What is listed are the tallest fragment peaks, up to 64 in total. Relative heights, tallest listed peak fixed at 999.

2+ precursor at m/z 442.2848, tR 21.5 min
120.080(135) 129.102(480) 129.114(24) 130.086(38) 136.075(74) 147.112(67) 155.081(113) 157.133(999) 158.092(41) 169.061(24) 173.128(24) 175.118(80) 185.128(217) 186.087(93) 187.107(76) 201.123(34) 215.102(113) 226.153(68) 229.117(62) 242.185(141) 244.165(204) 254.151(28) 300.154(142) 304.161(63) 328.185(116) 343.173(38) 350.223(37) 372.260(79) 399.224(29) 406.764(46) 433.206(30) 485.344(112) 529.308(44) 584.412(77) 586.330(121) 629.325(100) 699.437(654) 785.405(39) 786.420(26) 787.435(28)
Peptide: AIDVLKPK
Probability correct: 0.99
Theoretical neutral mass: 882.5539 Da
Mass error: +1.3 ppm
Intensity explained: 77%
Bonds covered: 7 of 7
Order not shown by the fragments: none
Fragment assignments:
120.080(135)(n/a) 129.102(480)(y1-H2O) 129.114(24)(n/a) 130.086(38)(y1-NH3) 136.075(74)(n/a) 147.112(67)(y1) 155.081(113)(n/a) 157.133(999)(a2) 158.092(41)(n/a) 169.061(24)(n/a) 173.128(24)(n/a) 175.118(80)(n/a) 185.128(217)(b2) 186.087(93)(n/a) 187.107(76)(internal DV-CO) 201.123(34)(internal ID-CO) 215.102(113)(internal DV) 226.153(68)(y2-H2O) 229.117(62)(internal ID) 242.185(141)(internal LK) 244.165(204)(y2) 254.151(28)(n/a) 300.154(142)(b3) 304.161(63)(n/a) 328.185(116)(internal IDV) 343.173(38)(n/a) 350.223(37)(y6++) 372.260(79)(y3) 399.224(29)(b4) 406.764(46)(y7++) 433.206(30)(n/a) 485.344(112)(y4) 529.308(44)(n/a) 584.412(77)(y5) 586.330(121)(n/a) 629.325(100)(n/a) 699.437(654)(y6) 785.405(39)(n/a) 786.420(26)(n/a) 787.435(28)(n/a)

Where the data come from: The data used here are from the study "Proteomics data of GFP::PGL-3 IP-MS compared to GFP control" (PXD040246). organism=Caenorhabditis elegans. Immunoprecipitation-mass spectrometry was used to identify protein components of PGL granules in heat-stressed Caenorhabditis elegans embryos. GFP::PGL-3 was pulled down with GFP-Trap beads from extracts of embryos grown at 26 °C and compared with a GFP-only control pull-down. Sample conditions: material: embryos; treatment: heat stress (26 °C); extract: GFP-Trap immunoprecipitation. The proteins had been digested by trypsin. Note that the data were acquired on Orbitrap Exploris 480 with HCD fragmentation.